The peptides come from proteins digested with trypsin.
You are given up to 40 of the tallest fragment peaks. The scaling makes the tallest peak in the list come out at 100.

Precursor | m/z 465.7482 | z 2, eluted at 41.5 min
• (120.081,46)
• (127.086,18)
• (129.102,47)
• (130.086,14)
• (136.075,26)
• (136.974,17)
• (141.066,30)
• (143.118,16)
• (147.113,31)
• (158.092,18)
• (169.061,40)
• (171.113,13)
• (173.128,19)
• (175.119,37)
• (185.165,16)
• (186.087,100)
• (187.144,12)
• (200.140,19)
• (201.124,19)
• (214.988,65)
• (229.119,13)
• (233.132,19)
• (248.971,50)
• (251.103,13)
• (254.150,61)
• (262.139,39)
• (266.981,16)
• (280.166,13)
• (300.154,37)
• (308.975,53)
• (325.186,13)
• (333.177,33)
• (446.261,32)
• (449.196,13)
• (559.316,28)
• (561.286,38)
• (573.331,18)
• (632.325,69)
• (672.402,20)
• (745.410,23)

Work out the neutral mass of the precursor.
The calculation (m/z − 1.00728) × 2 returns 929.482 Da.

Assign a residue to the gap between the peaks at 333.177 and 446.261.
Peak-to-peak difference 113.084; matches leucine or isoleucine (L/I), residue mass 113.084.

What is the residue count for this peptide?
Length: 9 residues.

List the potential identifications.
ANIADLADK
Confidence: 99%
Runners-up: none in contention

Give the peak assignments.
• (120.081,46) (unassigned)
• (127.086,18) (unassigned)
• (129.102,47) (y1-H2O)
• (130.086,14) (y1-NH3)
• (136.075,26) (unassigned)
• (136.974,17) (unassigned)
• (141.066,30) (unassigned)
• (143.118,16) (unassigned)
• (147.113,31) (y1)
• (158.092,18) (a2)
• (169.061,40) (b2-NH3)
• (171.113,13) (unassigned)
• (173.128,19) (unassigned)
• (175.119,37) (unassigned)
• (185.165,16) (unassigned)
• (186.087,100) (b2)
• (187.144,12) (unassigned)
• (200.140,19) (unassigned)
• (201.124,19) (unassigned)
• (214.988,65) (unassigned)
• (229.119,13) (unassigned)
• (233.132,19) (unassigned)
• (248.971,50) (unassigned)
• (251.103,13) (unassigned)
• (254.150,61) (unassigned)
• (262.139,39) (y2)
• (266.981,16) (unassigned)
• (280.166,13) (unassigned)
• (300.154,37) (int. IAD)
• (308.975,53) (unassigned)
• (325.186,13) (unassigned)
• (333.177,33) (y3)
• (446.261,32) (y4)
• (449.196,13) (unassigned)
• (559.316,28) (unassigned)
• (561.286,38) (y5)
• (573.331,18) (unassigned)
• (632.325,69) (y6)
• (672.402,20) (unassigned)
• (745.410,23) (y7)

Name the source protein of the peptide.
Aconitate hydratase, mitochondrial (PTSG_09116, F2UMS1, Salpingoeca rosetta), residues 311 to 319.